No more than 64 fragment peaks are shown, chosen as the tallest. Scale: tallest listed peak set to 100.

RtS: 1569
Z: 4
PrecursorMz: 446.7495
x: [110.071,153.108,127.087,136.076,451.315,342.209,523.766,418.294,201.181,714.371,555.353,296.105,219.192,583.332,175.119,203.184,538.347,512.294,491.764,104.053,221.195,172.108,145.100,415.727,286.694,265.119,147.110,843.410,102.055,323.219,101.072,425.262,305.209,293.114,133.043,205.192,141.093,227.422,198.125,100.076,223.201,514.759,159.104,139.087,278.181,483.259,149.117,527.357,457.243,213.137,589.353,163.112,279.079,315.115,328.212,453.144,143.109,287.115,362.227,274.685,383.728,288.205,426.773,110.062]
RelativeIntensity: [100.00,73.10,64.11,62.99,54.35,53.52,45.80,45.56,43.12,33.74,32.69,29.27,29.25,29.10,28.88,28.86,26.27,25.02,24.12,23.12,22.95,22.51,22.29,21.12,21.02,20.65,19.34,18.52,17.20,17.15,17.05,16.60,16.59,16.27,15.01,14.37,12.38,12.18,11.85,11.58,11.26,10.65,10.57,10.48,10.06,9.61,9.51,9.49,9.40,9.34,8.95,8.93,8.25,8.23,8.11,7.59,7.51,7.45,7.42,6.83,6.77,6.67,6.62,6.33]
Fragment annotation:
ion	m/z
y1 +K(+304.21)	451.315
y2 +S	538.347
b1 +(+304.21)-L	418.294
b2 +H	555.353
b2++	278.181
b3++ +Q	342.209
b4++ +M(+15.99)	415.727
b6++ +TD	523.766
b5-H2O++	457.243
b6-H2O++	514.759
a2	527.357
imm Q	101.072
imm M	104.053
imm H	110.071
whole tag	305.209
Top hit: (+304.21)-LHQM(+15.99)TDLSSK(+304.21) (0.99)
PTMs: an iTRAQ 8-plex tag on the N-terminus, oxidation on M4 and an iTRAQ 8-plex tag on K10
Formula: C62[13C]14H130N20[15N]2O24S
Theoretical neutral mass: 1782.9759 Da
Share of listed intensity explained: 34%

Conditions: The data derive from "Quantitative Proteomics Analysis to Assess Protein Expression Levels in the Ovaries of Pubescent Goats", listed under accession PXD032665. Origin (species): Capra hircus. Sample details: strain: Anhui white goat; material: ovary; itraq mix: prepubertal and pubertal ovaries. Digestion protease: trypsin. The data come from Q Exactive HF.